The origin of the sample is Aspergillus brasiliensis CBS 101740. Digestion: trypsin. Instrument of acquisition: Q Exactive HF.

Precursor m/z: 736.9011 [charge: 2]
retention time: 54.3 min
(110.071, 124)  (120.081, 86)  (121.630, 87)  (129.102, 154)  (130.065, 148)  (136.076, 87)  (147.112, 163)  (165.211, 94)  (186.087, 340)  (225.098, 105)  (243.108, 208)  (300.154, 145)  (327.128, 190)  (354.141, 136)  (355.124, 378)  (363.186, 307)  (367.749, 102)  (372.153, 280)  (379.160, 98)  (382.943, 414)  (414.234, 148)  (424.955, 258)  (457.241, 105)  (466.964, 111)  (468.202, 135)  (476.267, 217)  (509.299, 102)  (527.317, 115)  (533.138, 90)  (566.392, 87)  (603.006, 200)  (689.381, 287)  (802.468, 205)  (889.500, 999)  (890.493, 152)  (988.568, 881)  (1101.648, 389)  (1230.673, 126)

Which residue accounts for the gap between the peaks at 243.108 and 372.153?
The spacing of 129.045 matches glutamate (E), whose residue mass is 129.043.

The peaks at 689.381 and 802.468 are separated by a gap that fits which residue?
Observed difference: 113.087. Matching residue: leucine or isoleucine (L/I). Residue mass: 113.084.

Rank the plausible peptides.
ANGEIVSINVISEK (prob. 99%)

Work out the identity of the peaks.
147.112 y1+; 363.186 y3+; 476.267 y4+; 689.381 y6+; 802.468 y7+; 889.500 y8+; 988.568 y9+; 1101.648 y10+; 186.087 b2+; 243.108 b3+; 372.153 b4+; 129.102 y1-H2O+; 225.098 b3-H2O+; 354.141 b4-H2O+; 355.124 b4-NH3+; 468.202 b5-NH3+; 300.154 internal-GEI; 414.234 internal-VSIN

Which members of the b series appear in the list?
b2, b3 and b4.